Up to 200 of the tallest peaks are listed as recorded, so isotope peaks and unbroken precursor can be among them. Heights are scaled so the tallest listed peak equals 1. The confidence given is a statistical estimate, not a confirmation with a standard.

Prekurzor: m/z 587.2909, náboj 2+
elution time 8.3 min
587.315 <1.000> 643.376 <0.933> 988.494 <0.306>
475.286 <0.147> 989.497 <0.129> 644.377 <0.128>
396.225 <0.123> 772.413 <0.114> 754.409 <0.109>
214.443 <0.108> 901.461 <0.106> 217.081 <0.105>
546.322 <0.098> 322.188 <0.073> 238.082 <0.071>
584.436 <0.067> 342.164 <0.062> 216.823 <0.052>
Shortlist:
#1 GQSEEPAGK[Acetyl]TK [0.95]
Precursor error: -0.1 ppm; Explained intensity: 64%; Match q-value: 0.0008; Order taken from the database: G1-Q2, G8-K11
Interpreted peaks: int(SE) at 217.081, y6(2+) at 322.188, int(PAGK[Acetyl]) at 396.225, y4 at 475.286, y5 at 546.322, y6 at 643.376, y6 13C at 644.377, y7-H2O at 754.409, y7 at 772.413, y8 at 901.461, y9 at 988.494, y9 13C at 989.497

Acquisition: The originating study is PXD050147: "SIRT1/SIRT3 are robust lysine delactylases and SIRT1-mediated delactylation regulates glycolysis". The sample originates from Homo sapiens. Sample details: strain: HepG2; material: cells; health: hepatoblastoma; genotype: wild type; extract: lysine acetylation peptide enrichment (pan anti-Kac). Peptides were generated by digestion with trypsin. Fragmentation: HCD; instrument: Q Exactive HF.